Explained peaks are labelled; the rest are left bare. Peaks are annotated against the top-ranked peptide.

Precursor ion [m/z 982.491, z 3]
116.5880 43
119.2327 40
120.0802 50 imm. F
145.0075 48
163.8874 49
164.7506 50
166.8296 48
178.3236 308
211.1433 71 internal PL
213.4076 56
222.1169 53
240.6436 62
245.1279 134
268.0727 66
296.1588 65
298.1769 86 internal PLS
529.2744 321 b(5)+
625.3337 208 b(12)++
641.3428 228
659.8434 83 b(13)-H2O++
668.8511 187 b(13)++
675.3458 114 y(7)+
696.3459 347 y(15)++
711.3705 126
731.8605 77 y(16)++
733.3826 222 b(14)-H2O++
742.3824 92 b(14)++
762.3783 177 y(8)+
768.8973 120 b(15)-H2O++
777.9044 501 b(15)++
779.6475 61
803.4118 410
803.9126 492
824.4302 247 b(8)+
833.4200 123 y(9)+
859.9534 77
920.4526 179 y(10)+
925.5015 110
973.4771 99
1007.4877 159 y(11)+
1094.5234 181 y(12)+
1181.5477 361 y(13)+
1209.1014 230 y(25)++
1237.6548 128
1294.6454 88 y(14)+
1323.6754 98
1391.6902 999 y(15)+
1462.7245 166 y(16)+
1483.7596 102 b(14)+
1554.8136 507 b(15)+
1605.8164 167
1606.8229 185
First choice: RSPSTPPTPTNLSFAPLSSSSASGSSTPAR (confidence 90%)
Mods: none | Molecular formula: C124H201N37O46 | Calculated mass: 2944.4526 Da | Matched intensity: 65% | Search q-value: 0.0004 | Measured neutral mass: 2944.451 Da

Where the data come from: The study's record names Yarrowia lipolytica and Rhodotorula toruloides. Sample conditions: strain: IFO0880; material: cells; method: label-free data-dependent acquisition, Orbitrap Fusion Lumos. Digestion was done with trypsin. How were the ions fragmented? By HCD.